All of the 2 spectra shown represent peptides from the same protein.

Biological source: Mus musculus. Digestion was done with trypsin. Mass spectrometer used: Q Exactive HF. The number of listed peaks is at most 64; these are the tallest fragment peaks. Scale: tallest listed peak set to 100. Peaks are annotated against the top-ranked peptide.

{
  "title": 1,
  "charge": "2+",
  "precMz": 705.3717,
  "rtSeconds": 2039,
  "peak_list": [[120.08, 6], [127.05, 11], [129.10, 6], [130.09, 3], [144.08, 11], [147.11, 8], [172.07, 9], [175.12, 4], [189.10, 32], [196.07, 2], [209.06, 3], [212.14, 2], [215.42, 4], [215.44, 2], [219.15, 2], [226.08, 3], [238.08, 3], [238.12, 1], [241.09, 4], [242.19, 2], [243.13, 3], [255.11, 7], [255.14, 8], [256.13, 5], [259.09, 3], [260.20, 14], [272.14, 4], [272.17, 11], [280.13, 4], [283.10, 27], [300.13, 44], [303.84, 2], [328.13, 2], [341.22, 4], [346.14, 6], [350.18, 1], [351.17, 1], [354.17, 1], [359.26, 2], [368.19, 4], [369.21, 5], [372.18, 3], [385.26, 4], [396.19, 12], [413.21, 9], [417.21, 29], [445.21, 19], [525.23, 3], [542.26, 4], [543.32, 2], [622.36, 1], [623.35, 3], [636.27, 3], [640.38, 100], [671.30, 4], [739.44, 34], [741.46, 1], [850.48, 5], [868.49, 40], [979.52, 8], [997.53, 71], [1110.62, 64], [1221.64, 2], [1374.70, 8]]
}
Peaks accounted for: y1 +R at 175.12, y2 +P at 272.17, y3 +L at 385.26, y5 +SA at 543.32, y6 +P at 640.38, y7 +V at 739.44, y8 +E at 868.49, y9 +E at 997.53, y10 +L at 1110.62, b1 +[Carbamidomethyl]-N at 172.07, b2 +Q at 300.13, b3 +L at 413.21, b4 +E at 542.26, b5 +E at 671.30, y2-NH3 at 255.14, y6-H2O at 622.36, y6-NH3 at 623.35, y8-H2O at 850.48, y9-H2O at 979.52, y11-NH3 at 1221.64, b2-NH3 at 283.10, b3-NH3 at 396.19, b4-NH3 at 525.23, a1 at 144.08, a2 at 272.14, int. PSA-H2O at 238.12, int. LE at 243.13, int. PSA at 256.13, int. EE at 259.09, int. LEE-H2O at 354.17, int. PSAL at 369.21, int. LEE at 372.18
Suggested sequence: [Carbamidomethyl]-NQLEEVPSALPR
Reliability: fairly high, 85%

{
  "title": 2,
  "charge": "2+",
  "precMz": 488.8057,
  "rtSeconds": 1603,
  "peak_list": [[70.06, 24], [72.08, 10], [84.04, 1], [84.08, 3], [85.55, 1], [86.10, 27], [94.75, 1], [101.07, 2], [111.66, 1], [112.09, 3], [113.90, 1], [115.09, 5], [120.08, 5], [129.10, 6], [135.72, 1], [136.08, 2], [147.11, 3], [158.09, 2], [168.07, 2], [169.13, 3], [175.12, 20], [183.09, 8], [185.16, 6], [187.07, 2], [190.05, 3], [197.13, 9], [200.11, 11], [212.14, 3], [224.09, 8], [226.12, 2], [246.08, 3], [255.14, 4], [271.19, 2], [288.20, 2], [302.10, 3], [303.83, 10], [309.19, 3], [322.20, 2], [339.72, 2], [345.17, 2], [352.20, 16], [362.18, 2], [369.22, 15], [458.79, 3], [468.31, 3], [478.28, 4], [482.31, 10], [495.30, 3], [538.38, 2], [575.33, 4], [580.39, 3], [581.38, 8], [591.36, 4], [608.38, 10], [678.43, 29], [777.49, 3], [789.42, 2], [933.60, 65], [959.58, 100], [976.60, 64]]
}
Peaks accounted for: y1 +R at 175.12, y3 +PP at 369.22, y4 +I at 482.31, y5 +V at 581.38, y6 +P at 678.43, y6++ at 339.72, y7 +V at 777.49, b1 +[Carbamyl]-R at 200.11, b4 +VPV at 495.30, b5 +I at 608.38, y1-NH3 at 158.09, y2-NH3 at 255.14, y3-NH3 at 352.20, b4-NH3 at 478.28, b5-NH3 at 591.36, a2 at 271.19, precursor at 976.60, Imm-P at 70.06, Imm-V at 72.08, Imm-L/I at 86.10, Imm-R-NH3 at 112.09
Suggested sequence: [Carbamyl]-RVPVIPPR
Reliability: fairly high, 90%

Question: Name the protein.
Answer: Prolargin (Prelp, Q9JK53).

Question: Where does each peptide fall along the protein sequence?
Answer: RVPVIPPR (92-99), NQLEEVPSALPR (156-167).

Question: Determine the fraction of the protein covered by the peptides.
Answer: 20 of 378 residues covered (5%).